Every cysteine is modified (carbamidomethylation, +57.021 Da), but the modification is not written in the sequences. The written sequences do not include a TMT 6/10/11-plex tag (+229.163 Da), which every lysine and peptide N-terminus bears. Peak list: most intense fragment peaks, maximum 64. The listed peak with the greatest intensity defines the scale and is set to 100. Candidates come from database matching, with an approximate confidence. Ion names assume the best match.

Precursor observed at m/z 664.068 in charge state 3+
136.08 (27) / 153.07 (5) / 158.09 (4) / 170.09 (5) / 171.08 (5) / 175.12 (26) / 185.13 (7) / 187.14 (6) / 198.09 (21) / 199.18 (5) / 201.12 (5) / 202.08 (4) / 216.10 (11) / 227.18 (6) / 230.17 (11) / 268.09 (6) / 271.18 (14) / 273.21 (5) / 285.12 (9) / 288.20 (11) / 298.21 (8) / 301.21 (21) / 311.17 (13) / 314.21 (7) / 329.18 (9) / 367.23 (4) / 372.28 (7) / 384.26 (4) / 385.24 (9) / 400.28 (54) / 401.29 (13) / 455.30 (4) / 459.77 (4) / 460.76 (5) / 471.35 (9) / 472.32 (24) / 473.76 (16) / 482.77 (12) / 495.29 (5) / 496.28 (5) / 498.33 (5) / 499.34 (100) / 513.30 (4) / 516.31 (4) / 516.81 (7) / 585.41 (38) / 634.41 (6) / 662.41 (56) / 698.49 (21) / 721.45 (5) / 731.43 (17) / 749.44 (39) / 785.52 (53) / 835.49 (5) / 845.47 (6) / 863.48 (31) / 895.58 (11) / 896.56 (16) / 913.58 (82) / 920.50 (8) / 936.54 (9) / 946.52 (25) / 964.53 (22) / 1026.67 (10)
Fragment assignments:
y1 +R	175.12
y2 +I	288.20
y3 +I	401.29
y4 +A	472.32
y5 +I	585.41
y6 +I	698.49
y7 +S	785.52
y8 +Q	913.58
y9 +I	1026.67
b1 +A	301.21
b2 +V	400.28
b3 +V	499.34
b4 +Y	662.41
b5 +S	749.44
b6 +N	863.48
b7 +T	964.53
y1-NH3	158.09
y2-NH3	271.18
y3-NH3	384.26
y4-NH3	455.30
y8-H2O	895.58
y8-NH3	896.56
b5-H2O	731.43
b6-H2O	845.47
b7-H2O	946.52
a1	273.21
a2	372.28
a3	471.35
a4	634.41
a5	721.45
a6	835.49
a7	936.54
internal IA	185.13
internal NT-H2O	198.09
internal II-CO	199.18
internal SI	201.12
internal SN	202.08
internal NT	216.10
internal II	227.18
internal IIA	298.21
internal NTI-H2O	311.17
internal SII	314.21
internal NTI	329.18
internal SIIA	385.24
immonium Y	136.08
whole tag	230.17
Candidate: AVVYSNTIQSIIAIIR
Confidence in the match: secure
Calculated monoisotopic mass: 1989.1826 Da
Bonds covered: 15 of 15
Taxon: Homo sapiens
Order not shown by the fragments: none

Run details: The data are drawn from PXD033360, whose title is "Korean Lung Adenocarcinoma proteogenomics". The material is from Homo sapiens. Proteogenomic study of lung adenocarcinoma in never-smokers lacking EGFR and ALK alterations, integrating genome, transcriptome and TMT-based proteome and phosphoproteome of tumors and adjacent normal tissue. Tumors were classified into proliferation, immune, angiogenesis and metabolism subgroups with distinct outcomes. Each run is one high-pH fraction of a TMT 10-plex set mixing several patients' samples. The peptides result from digestion with trypsin. Fragmentation by HCD; spectra measured on Q Exactive.